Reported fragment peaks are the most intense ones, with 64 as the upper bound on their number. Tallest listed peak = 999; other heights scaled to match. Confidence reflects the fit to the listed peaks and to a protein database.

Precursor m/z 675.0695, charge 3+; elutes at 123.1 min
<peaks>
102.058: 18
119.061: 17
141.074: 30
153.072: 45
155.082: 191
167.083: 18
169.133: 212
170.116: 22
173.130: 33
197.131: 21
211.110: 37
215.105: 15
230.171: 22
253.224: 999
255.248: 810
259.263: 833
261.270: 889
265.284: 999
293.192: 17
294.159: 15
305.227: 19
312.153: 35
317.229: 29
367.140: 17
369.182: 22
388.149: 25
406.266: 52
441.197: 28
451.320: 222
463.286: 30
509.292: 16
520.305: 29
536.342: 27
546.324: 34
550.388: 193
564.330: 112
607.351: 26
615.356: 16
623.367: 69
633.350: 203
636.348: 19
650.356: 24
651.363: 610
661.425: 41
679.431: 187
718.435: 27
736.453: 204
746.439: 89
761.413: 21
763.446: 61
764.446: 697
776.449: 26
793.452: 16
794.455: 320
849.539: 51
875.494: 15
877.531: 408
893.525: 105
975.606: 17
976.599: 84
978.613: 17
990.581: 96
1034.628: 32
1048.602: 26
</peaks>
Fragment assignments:
y1	451.320
y2	550.388
y3	679.431
y4	794.455
y5	893.525
y6	990.581
b1	406.266
b2	463.286
b3	564.330
b4	651.363
b5	764.446
b6	877.531
b7	976.599
y3-H2O	661.425
y4-H2O	776.449
b3-H2O	546.324
b4-H2O	633.350
b5-H2O	746.439
a4	623.367
a5	736.453
a6	849.539
internal PVD	312.153
internal PVDE	441.197
Best match: (tmtpro)-TGTSLLVGPVDEVK(tmtpro), secure, 99%
Mods: a TMTpro tag on the N-terminus and a TMTpro tag on K14 | Mass error: +0.4 ppm | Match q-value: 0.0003 | Protein's organism: Cricetulus griseus | Measured neutral mass: 2022.187 Da | Peptide ends: one end was not made by the enzyme | Order not fixed by the main ion series: none

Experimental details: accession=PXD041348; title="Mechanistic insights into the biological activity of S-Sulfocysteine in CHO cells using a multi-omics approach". The biological material was derived from Cricetulus griseus. Experimental condition: run type: fraction series; strain: CHO-K1 GS; material: cells; extract: tryptic peptides, high pH reversed-phase fraction; fraction: fraction 3. Protein cleavage by trypsin. These spectra were measured on timsTOF Pro.